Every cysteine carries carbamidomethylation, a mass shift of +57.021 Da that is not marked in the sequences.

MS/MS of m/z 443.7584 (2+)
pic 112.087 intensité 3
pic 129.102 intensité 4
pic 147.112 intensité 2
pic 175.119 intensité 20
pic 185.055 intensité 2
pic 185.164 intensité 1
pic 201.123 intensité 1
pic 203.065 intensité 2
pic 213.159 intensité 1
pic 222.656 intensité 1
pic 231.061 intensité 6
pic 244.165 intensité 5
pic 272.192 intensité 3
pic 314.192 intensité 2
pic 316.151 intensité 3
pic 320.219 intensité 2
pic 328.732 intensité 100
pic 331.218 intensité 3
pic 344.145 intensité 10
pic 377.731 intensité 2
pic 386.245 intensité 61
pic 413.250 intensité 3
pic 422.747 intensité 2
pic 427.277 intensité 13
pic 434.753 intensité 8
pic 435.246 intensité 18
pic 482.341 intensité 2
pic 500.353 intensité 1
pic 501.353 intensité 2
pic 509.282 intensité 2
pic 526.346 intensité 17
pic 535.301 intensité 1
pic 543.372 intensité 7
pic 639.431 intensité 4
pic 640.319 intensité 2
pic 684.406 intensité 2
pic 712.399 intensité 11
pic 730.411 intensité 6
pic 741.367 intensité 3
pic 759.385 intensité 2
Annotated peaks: imm R-NH3 at 112.09 | y1 at 175.12 | internal-IV-CO at 185.16 | a2 at 203.07 | internal-IV at 213.16 | b2 at 231.06 | y4(2+) at 272.19 | y2-NH3 at 314.19 | a3 at 316.15 | y5-NH3(2+) at 320.22 | y5(2+) at 328.73 | y2 at 331.22 | b3 at 344.15 | y6-NH3(2+) at 377.73 | y6(2+) at 386.25 | y3-NH3 at 427.28 | parent-H2O(2+) at 434.75 | parent-NH3(2+) at 435.25 | internal-IVLR at 482.34 | y4-NH3 at 526.35 | y4 at 543.37 | y5-NH3 at 639.43 | a6 at 684.41 | b6 at 712.40
Assignment: DDIVLRR
Estimated confidence: 98%
Chemical formula: C37H67N13O12
Precursor error: -1.1 ppm
Intensity explained: 89%
Backbone bonds with an ion: 5 of 6
Measured neutral mass: 885.502 Da

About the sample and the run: The sample: run type: standard. Precursor fragmentation: HCD. The sample consists of synthetic peptides.